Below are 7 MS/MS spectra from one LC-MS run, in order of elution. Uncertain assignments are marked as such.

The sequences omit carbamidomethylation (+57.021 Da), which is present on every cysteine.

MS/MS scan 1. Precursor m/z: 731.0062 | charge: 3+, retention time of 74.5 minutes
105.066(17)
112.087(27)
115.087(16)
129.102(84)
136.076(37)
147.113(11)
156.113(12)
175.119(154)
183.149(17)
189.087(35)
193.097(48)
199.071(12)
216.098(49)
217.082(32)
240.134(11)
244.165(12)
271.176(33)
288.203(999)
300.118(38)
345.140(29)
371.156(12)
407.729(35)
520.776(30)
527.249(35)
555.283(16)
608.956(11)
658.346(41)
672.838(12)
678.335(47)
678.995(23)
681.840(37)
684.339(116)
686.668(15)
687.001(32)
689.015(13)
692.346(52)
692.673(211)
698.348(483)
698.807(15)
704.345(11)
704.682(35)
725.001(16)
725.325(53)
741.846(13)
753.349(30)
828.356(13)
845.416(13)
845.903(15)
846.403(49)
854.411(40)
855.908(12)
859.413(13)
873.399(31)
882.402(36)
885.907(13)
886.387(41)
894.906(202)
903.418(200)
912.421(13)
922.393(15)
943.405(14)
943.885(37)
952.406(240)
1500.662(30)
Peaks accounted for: [(288.203, "y2"), (698.348, "p-H3PO4+++"), (952.406, "b16++"), (903.418, "b16-H3PO4++"), (175.119, "y1"), (725.325, "p-NH3+++"), (193.097, "a2"), (658.346, "y6"), (886.387, "b15-NH3++"), (136.076, "Imm-Y"), (943.885, "b16-NH3++"), (407.729, "y7++"), (527.249, "b9-H3PO4++"), (271.176, "y2-NH3"), (520.776, "y9++"), (112.087, "Imm-R-NH3"), (555.283, "y10-H3PO4++"), (725.001, "p-H2O+++"), (845.903, "b15-H3PO4++"), (943.405, "b16-H2O++"), (828.356, "b7"), (371.156, "int(PTGD)")]
Peptide call: GYSSNYRRS(+79.97)PERPTGDLR
Est. probability: 85%
Explained intensity: 63% | Cleavages seen: 6 of 17 | From protein: Zinc finger CCCH domain-containing protein 13 (ZC3H13, Q5T200) | Stretches of unproven order: G1-R7, R8-S9, P10-E11, P13-D16

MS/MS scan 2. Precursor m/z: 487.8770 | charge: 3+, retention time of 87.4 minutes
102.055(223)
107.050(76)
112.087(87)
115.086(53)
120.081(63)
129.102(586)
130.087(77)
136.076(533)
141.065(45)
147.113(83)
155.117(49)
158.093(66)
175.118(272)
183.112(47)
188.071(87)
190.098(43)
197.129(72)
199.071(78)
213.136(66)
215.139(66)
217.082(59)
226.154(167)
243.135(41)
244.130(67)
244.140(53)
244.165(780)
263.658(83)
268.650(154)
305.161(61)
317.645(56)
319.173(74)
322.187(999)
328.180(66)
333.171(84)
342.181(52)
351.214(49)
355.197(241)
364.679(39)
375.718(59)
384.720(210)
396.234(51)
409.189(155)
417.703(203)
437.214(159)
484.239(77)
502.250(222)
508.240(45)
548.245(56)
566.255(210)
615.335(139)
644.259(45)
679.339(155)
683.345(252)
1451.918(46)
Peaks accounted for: [(244.165, "y2"), (129.102, "y1-H2O"), (136.076, "Imm-Y"), (355.197, "y3-H2O"), (102.055, "Imm-E"), (502.250, "y4"), (226.154, "y2-H2O"), (615.335, "y5"), (147.113, "y1"), (484.239, "y4-H2O"), (130.087, "y1-NH3"), (244.130, "b2")]
Peptide call: KDEGS(+79.97)YSLEEPK
Est. probability: 35%
Could also be: KDEGSYS(+79.97)LEEPK (30%); KDEGSY(+79.97)SLEEPK (25%)
The fragments leave the site open.
From protein: Syndecan-1 (SDC1, P18827)

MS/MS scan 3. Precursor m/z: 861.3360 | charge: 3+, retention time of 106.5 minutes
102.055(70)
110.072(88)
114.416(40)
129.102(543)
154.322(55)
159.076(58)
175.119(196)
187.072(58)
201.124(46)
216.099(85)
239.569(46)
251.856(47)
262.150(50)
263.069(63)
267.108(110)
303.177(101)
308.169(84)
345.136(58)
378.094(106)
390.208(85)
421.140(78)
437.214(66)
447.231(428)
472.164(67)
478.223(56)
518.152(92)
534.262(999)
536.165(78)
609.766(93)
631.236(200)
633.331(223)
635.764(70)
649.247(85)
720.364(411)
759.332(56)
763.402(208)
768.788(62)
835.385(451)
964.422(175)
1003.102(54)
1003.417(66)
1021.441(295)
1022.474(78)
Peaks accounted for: [(534.262, "y5"), (835.385, "y8"), (447.231, "y4"), (720.364, "y7"), (1021.441, "y10"), (633.331, "y6"), (631.236, "b6-H2O"), (175.119, "y1"), (964.422, "y9"), (378.094, "int(M(+15.99)DD)"), (303.177, "y2"), (609.766, "y12-H3PO4++"), (518.152, "b5-H2O"), (390.208, "y3"), (216.099, "int(SQ)"), (649.247, "b6"), (421.140, "b4"), (536.165, "b5"), (102.055, "Imm-E"), (472.164, "b5-CH4SO"), (263.069, "int(M(+15.99)D)"), (187.072, "int(EG)"), (159.076, "b2"), (201.124, "int(IS)")]
Peptide call: GTM(+15.99)DDISQEEGSS(+79.97)QGEDSVSGSQR
Est. probability: 60%
Could also be: GTM(+15.99)DDISQEEGS(+79.97)SQGEDSVSGSQR (30%); GTM(+15.99)DDIS(+79.97)QEEGSSQGEDSVSGSQR (10%)
The fragments leave the site open.
From protein: Structural maintenance of chromosomes protein 1A (SMC1A, Q14683)

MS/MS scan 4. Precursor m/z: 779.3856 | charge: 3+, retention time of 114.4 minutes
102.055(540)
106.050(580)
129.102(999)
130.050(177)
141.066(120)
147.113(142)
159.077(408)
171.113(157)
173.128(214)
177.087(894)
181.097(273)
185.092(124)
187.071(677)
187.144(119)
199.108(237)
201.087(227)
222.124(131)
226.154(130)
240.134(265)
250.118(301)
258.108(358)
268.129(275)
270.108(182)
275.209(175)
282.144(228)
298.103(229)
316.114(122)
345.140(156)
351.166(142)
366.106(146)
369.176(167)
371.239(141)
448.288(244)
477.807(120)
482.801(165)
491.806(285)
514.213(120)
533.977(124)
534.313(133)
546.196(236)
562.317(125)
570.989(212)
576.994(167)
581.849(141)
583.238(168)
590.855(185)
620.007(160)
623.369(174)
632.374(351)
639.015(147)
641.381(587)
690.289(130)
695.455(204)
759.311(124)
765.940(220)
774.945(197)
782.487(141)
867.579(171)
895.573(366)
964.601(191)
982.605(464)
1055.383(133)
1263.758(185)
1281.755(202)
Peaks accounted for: [(177.087, "y2"), (187.071, "int(EG)"), (641.381, "b12++"), (106.050, "y1"), (102.055, "Imm-E"), (982.605, "b9"), (159.077, "y2-H2O"), (895.573, "b8"), (258.108, "int(GEA)"), (632.374, "b12-H2O++"), (491.806, "b9++"), (181.097, "int(PT-H2O)"), (448.288, "b8++"), (199.108, "int(PT)"), (298.103, "int(EGE-H2O)"), (201.087, "int(EA)"), (695.455, "b6"), (1281.755, "b12"), (774.945, "b15-H3PO4++"), (964.601, "b9-H2O"), (1263.758, "b12-H2O"), (590.855, "b11++"), (867.579, "a8"), (482.801, "b9-H2O++"), (171.113, "int(PT-CO)"), (345.140, "y4-H2O"), (366.106, "int(PTS(+79.97))"), (371.239, "b3"), (581.849, "b11-H2O++"), (1055.383, "y10"), (226.154, "int(KP)"), (690.289, "y7"), (759.311, "y8-H3PO4"), (185.092, "int(SP)"), (316.114, "int(EGE)"), (514.213, "int(PTEGE)"), (187.144, "a2")]
Peptide call: ITRKPVTVSPTTPTS(+79.97)PTEGEAS
Est. probability: 80%
Could also be: ITRKPVTVSPTTPT(+79.97)SPTEGEAS (5%)
The fragments leave the site open.
From protein: Cytoplasmic dynein 1 light intermediate chain 1 (DYNC1LI1, Q9Y6G9)

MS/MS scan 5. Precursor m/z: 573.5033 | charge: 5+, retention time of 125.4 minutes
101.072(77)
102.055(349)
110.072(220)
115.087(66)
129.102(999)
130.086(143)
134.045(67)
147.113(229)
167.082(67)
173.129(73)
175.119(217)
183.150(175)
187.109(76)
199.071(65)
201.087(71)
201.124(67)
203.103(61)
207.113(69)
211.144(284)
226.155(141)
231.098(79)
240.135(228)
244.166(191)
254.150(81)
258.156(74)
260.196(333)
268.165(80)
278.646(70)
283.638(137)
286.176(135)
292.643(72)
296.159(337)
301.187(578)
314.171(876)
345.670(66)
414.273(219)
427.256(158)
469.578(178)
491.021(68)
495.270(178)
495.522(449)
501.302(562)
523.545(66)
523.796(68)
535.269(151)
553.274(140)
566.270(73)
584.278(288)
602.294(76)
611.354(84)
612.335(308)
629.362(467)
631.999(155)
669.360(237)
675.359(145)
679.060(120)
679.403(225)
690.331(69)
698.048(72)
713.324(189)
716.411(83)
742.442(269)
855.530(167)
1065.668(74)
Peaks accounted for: [(129.102, "y1-H2O"), (301.187, "y3"), (501.302, "y5"), (629.362, "y6"), (102.055, "Imm-E"), (612.335, "y6-NH3"), (742.442, "y7"), (147.113, "y1"), (414.273, "y4"), (244.166, "y2"), (855.530, "y8"), (130.086, "y1-NH3"), (226.155, "y2-H2O"), (679.060, "y18+++"), (611.354, "y6-H2O"), (268.165, "int(LGP)"), (101.072, "Imm-Q"), (602.294, "b6-H3PO4"), (258.156, "b2"), (1065.668, "y10")]
Peptide call: TRTS(+79.97)SSETEEKKPEKPLILQSLGPK
Est. probability: 25%
Could also be: TRTSS(+79.97)SETEEKKPEKPLILQSLGPK (25%); TRTSSS(+79.97)ETEEKKPEKPLILQSLGPK (20%); TRT(+79.97)SSSETEEKKPEKPLILQSLGPK (15%)
The fragments leave the site open.
From protein: CD2-associated protein (CD2AP, Q9Y5K6)

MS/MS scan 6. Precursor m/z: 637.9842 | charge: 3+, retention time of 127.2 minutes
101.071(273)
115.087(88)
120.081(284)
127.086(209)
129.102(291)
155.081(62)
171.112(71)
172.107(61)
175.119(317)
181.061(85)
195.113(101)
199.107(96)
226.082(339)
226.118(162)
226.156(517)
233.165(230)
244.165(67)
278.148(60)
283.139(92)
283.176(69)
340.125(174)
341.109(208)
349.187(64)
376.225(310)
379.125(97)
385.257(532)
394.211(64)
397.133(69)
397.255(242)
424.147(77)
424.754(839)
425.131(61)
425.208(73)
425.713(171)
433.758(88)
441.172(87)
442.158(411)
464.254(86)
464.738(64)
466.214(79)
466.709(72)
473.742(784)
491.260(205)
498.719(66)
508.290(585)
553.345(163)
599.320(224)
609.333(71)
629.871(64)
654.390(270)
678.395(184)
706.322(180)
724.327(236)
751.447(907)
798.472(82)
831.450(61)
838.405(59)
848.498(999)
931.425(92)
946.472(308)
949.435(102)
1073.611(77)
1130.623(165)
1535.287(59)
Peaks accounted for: [(848.498, "y8-H3PO4"), (751.447, "y7-H3PO4"), (424.754, "y8-H3PO4++"), (473.742, "y8++"), (508.290, "int(PKGPQ)"), (385.257, "y3"), (226.156, "int(PK)"), (442.158, "b4-NH3"), (226.082, "b2-NH3"), (175.119, "y1"), (376.225, "y7-H3PO4++"), (946.472, "y8"), (101.071, "a1"), (654.390, "y6-H3PO4"), (724.327, "b7-NH3"), (127.086, "int(GP-CO)"), (341.109, "b3-NH3"), (678.395, "y13-H3PO4++"), (340.125, "b3-H2O"), (1130.623, "y11-H3PO4"), (553.345, "y5-H3PO4"), (226.118, "int(PQ)"), (949.435, "b9-NH3"), (195.113, "int(PP)"), (199.107, "int(TP)"), (283.139, "int(GPQ)"), (441.172, "b4-H2O"), (1073.611, "y10-H3PO4"), (171.112, "int(TP-CO)"), (283.176, "int(PKG)"), (464.738, "y8-H2O++"), (629.871, "y12-H3PO4++"), (155.081, "int(GP)"), (838.405, "b8")]
Peptide call: QNDTPKGPQPPTVS(+79.97)PIR
Est. probability: 98%
Explained intensity: 74% | Cleavages seen: 4 of 16 | From protein: 28S rRNA (cytosine(4447)-C(5))-methyltransferase (NOP2, P46087) | Stretches of unproven order: Q1-P8, P10-S14, P15-I16

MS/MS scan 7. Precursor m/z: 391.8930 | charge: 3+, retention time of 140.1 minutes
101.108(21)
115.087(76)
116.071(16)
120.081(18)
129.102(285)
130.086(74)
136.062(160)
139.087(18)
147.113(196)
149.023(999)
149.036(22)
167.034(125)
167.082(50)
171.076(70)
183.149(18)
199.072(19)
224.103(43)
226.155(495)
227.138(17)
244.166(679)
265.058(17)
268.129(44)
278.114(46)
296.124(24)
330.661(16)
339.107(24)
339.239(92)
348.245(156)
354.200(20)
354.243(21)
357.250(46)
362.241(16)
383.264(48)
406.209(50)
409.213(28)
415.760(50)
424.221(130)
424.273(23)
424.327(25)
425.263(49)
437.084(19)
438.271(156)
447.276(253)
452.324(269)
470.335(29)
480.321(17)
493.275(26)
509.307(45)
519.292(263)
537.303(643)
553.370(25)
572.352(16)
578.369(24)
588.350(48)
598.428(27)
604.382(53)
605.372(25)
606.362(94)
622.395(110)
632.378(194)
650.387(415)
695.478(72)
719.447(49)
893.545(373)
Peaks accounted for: [(244.166, "y2"), (226.155, "y2-H2O"), (129.102, "y1-H2O"), (452.324, "y4-H2O"), (147.113, "y1"), (348.245, "y6++"), (606.362, "b6-H3PO4"), (339.239, "y3-H2O"), (130.086, "y1-NH3"), (695.478, "y6"), (719.447, "b7-H3PO4"), (357.250, "y3"), (470.335, "y4"), (409.213, "b7++"), (598.428, "y5"), (101.108, "Imm-K"), (354.200, "y9+++"), (183.149, "a2"), (227.138, "y2-NH3")]
Peptide call: IPS(+79.97)TPKLIPK
Est. probability: 75%
Could also be: IPST(+79.97)PKLIPK (20%)
The fragments leave the site open.
From protein: Echinoderm microtubule-associated protein-like 4 (EML4, Q9HC35)

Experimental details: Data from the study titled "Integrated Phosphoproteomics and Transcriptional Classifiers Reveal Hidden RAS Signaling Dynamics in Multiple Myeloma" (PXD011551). Derived from Homo sapiens. Sample conditions: health: multiple myeloma; strain: AMO-1; extract: phosphopeptide enrichment (Fe3+-IMAC). The peptides come from proteins digested with trypsin. Run on Q Exactive Plus, fragmented with HCD.